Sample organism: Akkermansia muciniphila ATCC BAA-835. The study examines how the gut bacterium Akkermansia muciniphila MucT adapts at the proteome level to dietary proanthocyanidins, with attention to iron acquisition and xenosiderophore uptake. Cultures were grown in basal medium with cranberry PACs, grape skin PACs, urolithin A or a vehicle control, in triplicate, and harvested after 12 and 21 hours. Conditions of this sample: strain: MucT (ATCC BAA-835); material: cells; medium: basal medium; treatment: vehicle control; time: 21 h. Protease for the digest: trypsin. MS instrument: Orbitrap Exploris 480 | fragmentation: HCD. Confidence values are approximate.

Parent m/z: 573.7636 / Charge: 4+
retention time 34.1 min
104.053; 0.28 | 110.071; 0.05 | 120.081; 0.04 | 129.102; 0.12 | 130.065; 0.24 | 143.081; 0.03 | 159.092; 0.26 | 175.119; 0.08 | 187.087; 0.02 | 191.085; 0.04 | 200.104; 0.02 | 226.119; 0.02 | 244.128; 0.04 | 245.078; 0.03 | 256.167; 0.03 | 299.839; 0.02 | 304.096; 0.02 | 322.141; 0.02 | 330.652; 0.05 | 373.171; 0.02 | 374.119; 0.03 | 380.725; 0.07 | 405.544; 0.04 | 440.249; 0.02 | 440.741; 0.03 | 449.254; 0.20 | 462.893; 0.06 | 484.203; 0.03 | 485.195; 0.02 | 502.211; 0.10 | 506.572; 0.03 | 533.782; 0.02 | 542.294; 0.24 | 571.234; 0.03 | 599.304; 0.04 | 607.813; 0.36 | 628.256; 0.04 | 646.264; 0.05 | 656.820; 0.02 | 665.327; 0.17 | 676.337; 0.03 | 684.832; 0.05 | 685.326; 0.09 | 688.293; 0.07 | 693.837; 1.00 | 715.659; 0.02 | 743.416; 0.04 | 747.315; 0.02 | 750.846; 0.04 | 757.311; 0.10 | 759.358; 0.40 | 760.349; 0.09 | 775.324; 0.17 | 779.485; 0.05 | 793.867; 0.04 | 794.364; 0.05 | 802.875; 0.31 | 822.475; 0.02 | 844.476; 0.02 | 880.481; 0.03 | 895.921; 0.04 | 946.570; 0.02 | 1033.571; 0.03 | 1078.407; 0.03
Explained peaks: y1 +R = 175.119, y6^2 = 380.725, y7^2 +H = 449.254, y7^3 = 299.839, y8^2 +W = 542.294, y9^2 +M = 607.813, y9^3 = 405.544, y10^2 +D = 665.327, y11^2 +G = 693.837, y11^3 = 462.893, y12^2 +M = 759.358, y12^3 = 506.572, y13^2 +S = 802.875, y14^2 +W = 895.921, b2 +KD = 244.128, b3 +E = 373.171, b3^2 = 187.087, b4 +E = 502.211, b5 +W = 688.293, b6 +S = 775.324, b9 +MGD = 1078.407, y6-NH3 = 743.416, y7-NH3 = 880.481, y7-H2O^2 = 440.249, y7-NH3^2 = 440.741, y8-NH3^2 = 533.782, y9-NH3^2 = 599.304, y10-NH3^2 = 656.820, y11-H2O^2 = 684.832, y11-NH3^2 = 685.326, y12-NH3^2 = 750.846, y13-H2O^2 = 793.867, y13-NH3^2 = 794.364, b2-H2O = 226.119, b4-H2O = 484.203, b6-H2O = 757.311, internal DE = 245.078, internal MGD = 304.096, internal DEE = 374.119, M immonium = 104.053, H immonium = 110.071, W immonium = 159.092
Rank 1: KDEEWSMGDMWHTLTNRR (prob. 99%)
PTMs: none
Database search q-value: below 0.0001
Source protein: 1,4-alpha-glucan branching enzyme (Amuc_1751, B2UML3)
Observed mass: 2291.025 Da